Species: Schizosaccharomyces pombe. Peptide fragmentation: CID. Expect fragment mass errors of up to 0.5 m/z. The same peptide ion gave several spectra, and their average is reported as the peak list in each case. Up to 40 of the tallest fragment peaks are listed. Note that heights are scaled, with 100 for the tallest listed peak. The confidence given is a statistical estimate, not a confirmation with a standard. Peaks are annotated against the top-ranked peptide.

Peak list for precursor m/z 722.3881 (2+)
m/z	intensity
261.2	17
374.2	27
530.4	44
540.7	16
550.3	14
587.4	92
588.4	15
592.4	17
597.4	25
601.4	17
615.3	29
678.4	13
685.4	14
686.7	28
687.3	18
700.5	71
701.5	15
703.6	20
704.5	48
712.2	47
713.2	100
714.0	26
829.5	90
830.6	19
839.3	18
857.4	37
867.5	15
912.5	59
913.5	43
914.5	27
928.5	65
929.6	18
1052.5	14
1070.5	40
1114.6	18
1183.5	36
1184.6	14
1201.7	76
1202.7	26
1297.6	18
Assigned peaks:
- y2, 261.2
- y3, 374.2
- y5, 530.4
- y6, 587.4
- y6 iso1, 588.4
- b6-H2O, 597.4
- y12++, 601.4
- b6, 615.3
- y7, 700.5
- y7 iso1, 701.5
- prec-H2O++, 713.2
- y8, 829.5
- y8 iso1, 830.6
- b8, 857.4
- y9, 928.5
- y9 iso1, 929.6
- b11-H2O, 1052.5
- b11, 1070.5
- y11, 1114.6
- b12, 1183.5
- y12, 1201.7
- y12 iso1, 1202.7
- b13, 1297.6
Peptide call: LESGEVELGGVINK, 99%
Mods: none
Calculated mass: 1442.7617 Da
Bonds covered: 10 of 13
Organism: Schizosaccharomyces pombe